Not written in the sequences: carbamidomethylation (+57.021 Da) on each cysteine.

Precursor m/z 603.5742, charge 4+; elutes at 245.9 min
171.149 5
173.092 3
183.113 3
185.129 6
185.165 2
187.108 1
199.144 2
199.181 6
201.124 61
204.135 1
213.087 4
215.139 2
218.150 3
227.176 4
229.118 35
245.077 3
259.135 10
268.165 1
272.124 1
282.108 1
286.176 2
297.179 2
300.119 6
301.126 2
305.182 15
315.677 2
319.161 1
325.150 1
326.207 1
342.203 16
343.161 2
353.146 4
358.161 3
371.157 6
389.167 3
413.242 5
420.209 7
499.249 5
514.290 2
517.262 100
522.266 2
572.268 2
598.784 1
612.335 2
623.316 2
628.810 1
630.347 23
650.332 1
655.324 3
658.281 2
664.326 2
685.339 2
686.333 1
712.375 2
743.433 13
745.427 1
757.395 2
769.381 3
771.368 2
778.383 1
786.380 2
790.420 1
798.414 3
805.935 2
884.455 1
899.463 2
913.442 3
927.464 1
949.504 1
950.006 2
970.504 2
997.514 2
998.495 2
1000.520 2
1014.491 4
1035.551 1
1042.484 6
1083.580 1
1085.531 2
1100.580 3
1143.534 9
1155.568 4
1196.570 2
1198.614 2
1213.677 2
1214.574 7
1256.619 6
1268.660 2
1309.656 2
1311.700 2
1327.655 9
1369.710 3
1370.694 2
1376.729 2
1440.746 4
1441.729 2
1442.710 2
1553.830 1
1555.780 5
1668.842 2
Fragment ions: y2 at 218.150, y3 at 305.182, y4 at 420.209, y5 at 517.262, y5++ at 259.135, y6 at 630.347, y6++ at 315.677, y7 at 743.433, y10 at 1100.580, y11 at 1213.677, y12 at 1376.729, y13++ at 757.395, y17++ at 949.504, b2 at 229.118, b3 at 342.203, b4 at 413.242, b5 at 514.290, b7 at 686.333, b10 at 1035.551, b11 at 1198.614, b12 at 1311.700, b14 at 1555.780, b14++ at 778.383, b15 at 1668.842, y5-H2O at 499.249, y6-H2O at 612.335, y20-NH3++ at 1083.580, b14-H2O++ at 769.381, a2 at 201.124, int AT at 173.092, int LA at 185.129, int IL-CO at 199.181, int PD at 213.087, int IL at 227.176, int DE at 245.077, int LAT-H2O at 268.165, int N[Deamidated]GV at 272.124, int PDS-H2O at 282.108, int LAT at 286.176, int PDS at 300.119, int IDE at 358.161, int PDSA at 371.157, y17++ isotope at 950.006
Plausible peptides: {"DILATN[Deamidated]GVIHYIDELLIPDSAK": "almost certain"}
PTMs: deamidation on N6
Formula: C109H175N25O36
Theoretical neutral mass: 2410.2632 Da
Matched intensity: 72%
Cleavages seen: 16 of 21
Source protein: Transforming growth factor-beta-induced protein ig-h3 (TGFBI, Q15582)
Position in protein: 356-377
Species: Homo sapiens
Observed mass: 2410.268 Da
Order not shown by the fragments: D1-I2, N6-G7, V8-I9, D13-E14, A21-K22

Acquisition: The sample was obtained from Homo sapiens. Recorded for this sample: material: high-grade serous ovarian tumour tissue; clinical group: high-grade serous ovarian cancer. Cleavage enzyme: trypsin. MS2 fragmentation method: HCD.